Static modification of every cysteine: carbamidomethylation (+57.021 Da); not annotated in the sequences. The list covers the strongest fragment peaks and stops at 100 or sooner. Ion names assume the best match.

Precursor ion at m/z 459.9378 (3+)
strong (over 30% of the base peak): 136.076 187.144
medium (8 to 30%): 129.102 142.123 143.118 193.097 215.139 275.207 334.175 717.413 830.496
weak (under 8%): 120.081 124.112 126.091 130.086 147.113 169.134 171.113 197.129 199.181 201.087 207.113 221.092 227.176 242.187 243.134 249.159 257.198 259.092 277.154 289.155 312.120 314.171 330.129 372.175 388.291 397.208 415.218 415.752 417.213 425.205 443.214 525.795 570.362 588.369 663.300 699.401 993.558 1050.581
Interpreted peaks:
* 129.102 = y1-H2O+
* 130.086 = y1-NH3+
* 136.076 = Imm-Y
* 143.118 = int. LG-CO
* 147.113 = y1+
* 171.113 = int. LG
* 187.144 = a2+
* 193.097 = int. GY-CO
* 197.129 = b2-H2O+
* 199.181 = int. IL-CO
* 201.087 = int. EA
* 215.139 = b2+
* 221.092 = int. GY
* 227.176 = int. IL
* 242.187 = int. LK
* 243.134 = int. LE
* 249.159 = int. YL-CO
* 257.198 = y2-H2O+
* 259.092 = int. EE
* 275.207 = y2+
* 277.154 = int. YL
* 312.120 = int. EEA-H2O
* 314.171 = int. EAL
* 330.129 = int. EEA
* 334.175 = int. LGY
* 372.175 = int. LEE
* 388.291 = y3+
* 415.752 = y7++
* 443.214 = int. LEEA
* 525.795 = y9++
* 570.362 = y5-H2O+
* 588.369 = y5+
* 699.401 = y6-H2O+
* 717.413 = y6+
* 830.496 = y7+
* 993.558 = y8+
* 1050.581 = y9+
Proposed sequence: TILGYLEEALKK
Probability: 99%
Modified residues: none
Bonds covered: 9 of 11
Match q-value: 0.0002
From protein: Lipoprotein, putative (TDE_0117, Q73RH1)
Position in protein: 272-283
Species: Treponema denticola
Order taken from the database: T1-I2, E8-A9

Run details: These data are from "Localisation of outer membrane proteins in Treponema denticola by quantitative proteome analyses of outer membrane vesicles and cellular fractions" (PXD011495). Material from Treponema denticola ATCC 35405 was analysed. Sample details: strain: ATCC 35405. Proteolytic enzyme: trypsin. Instrument | Q Exactive.